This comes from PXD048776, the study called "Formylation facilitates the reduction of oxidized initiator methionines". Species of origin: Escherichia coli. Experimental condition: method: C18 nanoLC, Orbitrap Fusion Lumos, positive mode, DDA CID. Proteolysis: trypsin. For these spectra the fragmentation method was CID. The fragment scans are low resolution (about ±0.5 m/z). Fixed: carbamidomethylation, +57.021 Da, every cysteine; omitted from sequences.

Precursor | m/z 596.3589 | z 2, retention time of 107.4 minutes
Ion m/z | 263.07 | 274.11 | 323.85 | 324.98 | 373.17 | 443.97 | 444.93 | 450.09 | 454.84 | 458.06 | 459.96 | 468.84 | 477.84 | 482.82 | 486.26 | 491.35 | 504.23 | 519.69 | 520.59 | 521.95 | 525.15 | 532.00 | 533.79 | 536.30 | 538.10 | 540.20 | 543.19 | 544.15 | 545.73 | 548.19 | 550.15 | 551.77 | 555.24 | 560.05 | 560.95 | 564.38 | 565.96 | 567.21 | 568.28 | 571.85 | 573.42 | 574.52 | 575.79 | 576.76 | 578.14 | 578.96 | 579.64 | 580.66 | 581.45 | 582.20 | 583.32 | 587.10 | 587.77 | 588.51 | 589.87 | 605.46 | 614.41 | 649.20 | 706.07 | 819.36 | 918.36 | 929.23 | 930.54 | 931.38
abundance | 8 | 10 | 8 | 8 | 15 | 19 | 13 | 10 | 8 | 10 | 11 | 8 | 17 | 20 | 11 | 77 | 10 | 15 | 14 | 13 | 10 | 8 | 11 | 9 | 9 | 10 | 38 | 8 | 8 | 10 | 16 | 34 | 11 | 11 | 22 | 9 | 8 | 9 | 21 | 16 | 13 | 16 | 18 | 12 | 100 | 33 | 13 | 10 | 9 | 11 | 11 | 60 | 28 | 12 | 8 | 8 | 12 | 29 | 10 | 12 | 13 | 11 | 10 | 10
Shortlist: {"(-17.03)-QVPLDLGLVVR": "95%"}
Modified residues: cyclisation to pyroglutamate on the N-terminus | Molecular formula: C55H94N14O15 | Calculated mass: 1190.7023 Da | Matched intensity: 27% | Cleavages seen: 6 of 10 | Species: Escherichia coli | Order not fixed by the main ion series: Q1-V2, P3-D5, V10-R11
What each peak is:
mz,ion
274.11,y2
373.17,y3
486.26,y4
491.35,y9^2
536.30,b5
543.19,y5
544.15,y5 13C
587.10,precursor-18^2
649.20,b6
819.36,b8
918.36,b9